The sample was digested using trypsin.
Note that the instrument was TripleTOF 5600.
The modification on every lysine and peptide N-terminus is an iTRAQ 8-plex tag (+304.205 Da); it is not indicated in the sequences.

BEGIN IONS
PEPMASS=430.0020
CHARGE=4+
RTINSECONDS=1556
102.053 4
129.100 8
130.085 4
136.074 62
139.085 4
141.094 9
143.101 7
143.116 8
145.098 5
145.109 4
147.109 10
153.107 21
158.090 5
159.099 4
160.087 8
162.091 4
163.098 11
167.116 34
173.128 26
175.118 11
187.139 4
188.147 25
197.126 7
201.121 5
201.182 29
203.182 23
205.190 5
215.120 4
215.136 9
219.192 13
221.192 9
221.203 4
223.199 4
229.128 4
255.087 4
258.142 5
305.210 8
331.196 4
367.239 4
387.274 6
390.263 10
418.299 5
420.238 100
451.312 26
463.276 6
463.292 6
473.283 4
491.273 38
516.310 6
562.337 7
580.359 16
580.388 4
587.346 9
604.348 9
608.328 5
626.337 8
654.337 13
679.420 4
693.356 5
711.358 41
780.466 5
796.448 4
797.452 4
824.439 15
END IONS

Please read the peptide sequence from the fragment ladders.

The precursor's neutral mass is 1715.979 Da, given m/z 430.0020 and charge 4+.

Beginning at water plus a proton (19.018), read the y ions from the C-terminus:
y1 451.312: +432.294 = K(+304.21)
y2 580.359: +129.047 = E
y3 679.420: +99.061 = V
y4 780.466: +101.046 = T
Subtract the last y ion from the whole peptide (MH+): 936.52 = a gap (residues unknown)

The b ladder begins at 1.007 (a proton) and is read from the N-terminus:
b1 420.238: +419.231 = D with the terminal +304.21
b2 491.273: +71.035 = A
b3 654.337: +163.064 = Y
b4 711.358: +57.021 = G
b5 824.439: +113.081 = L/I

From b 824.439, y 780.466 and the neutral mass: 113.09 = L/I

The spectrum is assigned to DAYGLITVEK, calculated mass 1715.992 Da. The mass differences alone cannot distinguish L from I.

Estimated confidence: 99%
Peak labels: {"420.238": "b1", "136.074": "immonium Y", "711.358": "b4", "491.273": "b2", "451.312": "y1", "173.128": "TV-CO internal", "580.359": "y2", "824.439": "b5", "654.337": "b3", "215.136": "IT internal", "305.210": "cleaved tag", "626.337": "a3", "197.126": "IT-H2O internal", "562.337": "y2-H2O", "463.276": "a2", "693.356": "b4-H2O", "201.121": "TV internal", "780.466": "y4", "102.053": "immonium E", "679.420": "y3", "796.448": "a5"}